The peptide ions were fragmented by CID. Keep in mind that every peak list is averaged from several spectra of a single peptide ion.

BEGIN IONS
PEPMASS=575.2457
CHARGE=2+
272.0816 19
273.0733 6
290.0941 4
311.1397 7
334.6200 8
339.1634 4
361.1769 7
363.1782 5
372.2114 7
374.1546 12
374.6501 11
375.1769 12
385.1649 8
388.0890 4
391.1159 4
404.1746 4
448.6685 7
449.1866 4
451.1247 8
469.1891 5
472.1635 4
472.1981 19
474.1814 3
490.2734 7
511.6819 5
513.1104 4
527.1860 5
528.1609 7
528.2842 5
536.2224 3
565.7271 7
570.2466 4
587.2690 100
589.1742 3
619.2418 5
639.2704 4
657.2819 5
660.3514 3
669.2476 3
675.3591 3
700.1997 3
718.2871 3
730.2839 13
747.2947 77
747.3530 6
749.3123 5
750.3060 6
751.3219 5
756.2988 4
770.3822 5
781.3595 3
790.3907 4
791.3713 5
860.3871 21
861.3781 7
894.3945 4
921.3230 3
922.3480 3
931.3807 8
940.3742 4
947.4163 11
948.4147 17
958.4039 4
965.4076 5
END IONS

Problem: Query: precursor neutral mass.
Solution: Computed: 1148.477 Da. Method: (m/z − 1.00728) × 2.

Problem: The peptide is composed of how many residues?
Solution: Peptide length = 10 residues.

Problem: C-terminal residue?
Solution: That is arginine (R).

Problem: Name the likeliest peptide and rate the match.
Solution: {"DSSIC[+57.0215]PEEGR": "99%"}

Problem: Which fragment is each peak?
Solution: 361.1769 [y3 +EGR]; 587.2690 [y5 +PE]; 747.2947 [y6 +C[+57.0215]]; 374.1546 [y6²⁺]; 860.3871 [y7 +I]; 947.4163 [y8 +S]; 290.0941 [b3 +DSS]; 472.1981 [y4-H2O]; 570.2466 [y5-NH3]; 730.2839 [y6-NH3]; 272.0816 [b3-H2O]; 385.1649 [b4-H2O]; 374.6501 [y6²⁺+i]; 861.3781 [y7+i]